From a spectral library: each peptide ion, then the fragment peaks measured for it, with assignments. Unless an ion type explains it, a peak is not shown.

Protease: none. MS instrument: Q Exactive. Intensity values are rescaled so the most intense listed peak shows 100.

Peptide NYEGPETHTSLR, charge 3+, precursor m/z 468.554
155.082 (rel. int. 19) int GP
175.119 (rel. int. 34) y1
199.108 (rel. int. 14) int PE-CO
227.103 (rel. int. 26) int PE
239.114 (rel. int. 15) int TH
250.119 (rel. int. 100) a2
261.087 (rel. int. 25) b2-NH3
278.113 (rel. int. 14) b2
284.124 (rel. int. 14) int EGP
288.203 (rel. int. 11) y2
298.169 (rel. int. 13) y5-H2O++
307.174 (rel. int. 17) y5++
357.699 (rel. int. 24) y6++
375.235 (rel. int. 34) y3
461.741 (rel. int. 9) y8-H2O++
470.746 (rel. int. 49) y8++
476.283 (rel. int. 95) y4
490.252 (rel. int. 27) y9-H2O++
499.257 (rel. int. 90) y9++
554.774 (rel. int. 51) y10-H2O++
595.332 (rel. int. 11) y5-H2O
613.342 (rel. int. 75) y5
696.380 (rel. int. 14) y6-H2O
714.390 (rel. int. 82) y6
825.420 (rel. int. 15) y7-H2O
843.432 (rel. int. 38) y7
940.484 (rel. int. 11) y8
997.504 (rel. int. 10) y9
Certainty: good

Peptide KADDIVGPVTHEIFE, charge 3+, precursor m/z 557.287
148.061 (rel. int. 91) y1
239.114 (rel. int. 22) int TH
267.109 (rel. int. 19) int HE
295.129 (rel. int. 61) y2
315.167 (rel. int. 18) b3
368.157 (rel. int. 24) int THE
412.183 (rel. int. 25) b4-H2O
430.193 (rel. int. 31) b4
515.283 (rel. int. 20) a5
525.268 (rel. int. 11) b5-H2O
543.278 (rel. int. 86) b5
564.279 (rel. int. 24) int PVTHE
567.301 (rel. int. 40) b11++
631.823 (rel. int. 100) b12++
642.348 (rel. int. 27) b6
677.362 (rel. int. 23) int PVTHEI
688.364 (rel. int. 11) b13++
699.367 (rel. int. 28) b7
895.486 (rel. int. 15) b9
978.527 (rel. int. 20) b10-H2O
996.537 (rel. int. 42) b10
1028.507 (rel. int. 13) y9
Certainty: firm

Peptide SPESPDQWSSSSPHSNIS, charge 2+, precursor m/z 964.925
157.097 (rel. int. 50) a2
185.092 (rel. int. 83) b2
227.103 (rel. int. 25) int PE
235.119 (rel. int. 28) int PH
296.124 (rel. int. 53) b3-H2O
314.135 (rel. int. 100) b3
341.146 (rel. int. 42) int PDQ
383.156 (rel. int. 35) b4-H2O
401.167 (rel. int. 66) b4
428.177 (rel. int. 26) int SPDQ
549.278 (rel. int. 26) int PHSNI
557.270 (rel. int. 20) y5
613.245 (rel. int. 19) b6
636.311 (rel. int. 17) y6-H2O
654.320 (rel. int. 94) y6
897.408 (rel. int. 28) y9-H2O
915.418 (rel. int. 32) y9
927.383 (rel. int. 20) b8
1002.450 (rel. int. 68) y10
1188.529 (rel. int. 54) y11
1510.649 (rel. int. 19) y14-H2O
1528.666 (rel. int. 68) y14
1615.687 (rel. int. 29) y15
Certainty: good

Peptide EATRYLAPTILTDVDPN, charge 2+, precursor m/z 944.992
213.087 (rel. int. 17) y2-NH3
230.114 (rel. int. 100) y2
312.192 (rel. int. 2) int PTI
327.130 (rel. int. 2) y3-H2O
330.130 (rel. int. 2) int DVD
330.167 (rel. int. 2) int LTD
345.141 (rel. int. 24) y3
425.276 (rel. int. 2) int PTIL
431.178 (rel. int. 5) int TDVD
458.237 (rel. int. 3) b4
493.261 (rel. int. 2) b9-H2O++
549.800 (rel. int. 6) b10-H2O++
621.295 (rel. int. 2) b5
641.353 (rel. int. 10) int PTILTD
734.384 (rel. int. 15) b6
777.424 (rel. int. 13) a7
787.411 (rel. int. 3) b7-H2O
805.422 (rel. int. 42) b7
985.512 (rel. int. 6) b9-H2O
1003.516 (rel. int. 10) b9
1088.611 (rel. int. 12) a10
1116.608 (rel. int. 23) b10
1201.693 (rel. int. 8) a11
1229.687 (rel. int. 15) b11
1330.740 (rel. int. 3) b12
1445.766 (rel. int. 39) b13
1544.825 (rel. int. 14) b14
1641.855 (rel. int. 6) b15-H2O
1659.862 (rel. int. 77) b15
Certainty: firm

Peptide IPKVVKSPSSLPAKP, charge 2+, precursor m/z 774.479
169.097 (rel. int. 8) int PA
183.150 (rel. int. 9) a2
185.092 (rel. int. 15) int SP
200.139 (rel. int. 16) int AK
226.155 (rel. int. 28) y2-H2O
244.166 (rel. int. 8) y2
297.192 (rel. int. 100) y3-H2O
325.223 (rel. int. 10) int PKV
339.239 (rel. int. 21) b3
412.256 (rel. int. 24) y4
424.291 (rel. int. 9) int PKVV
438.308 (rel. int. 31) b4
537.376 (rel. int. 34) b5
596.357 (rel. int. 16) y12-H2O++
681.390 (rel. int. 7) y7-H2O
716.949 (rel. int. 17) b14++
752.506 (rel. int. 8) b7
796.455 (rel. int. 8) y8
883.491 (rel. int. 8) y9
1011.582 (rel. int. 19) y10
1023.620 (rel. int. 22) b10
1108.707 (rel. int. 7) a11
1110.649 (rel. int. 24) y11
1118.691 (rel. int. 9) b11-H2O
1136.704 (rel. int. 66) b11
1209.723 (rel. int. 7) y12
1304.787 (rel. int. 17) b13
1337.821 (rel. int. 8) y13
Certainty: firm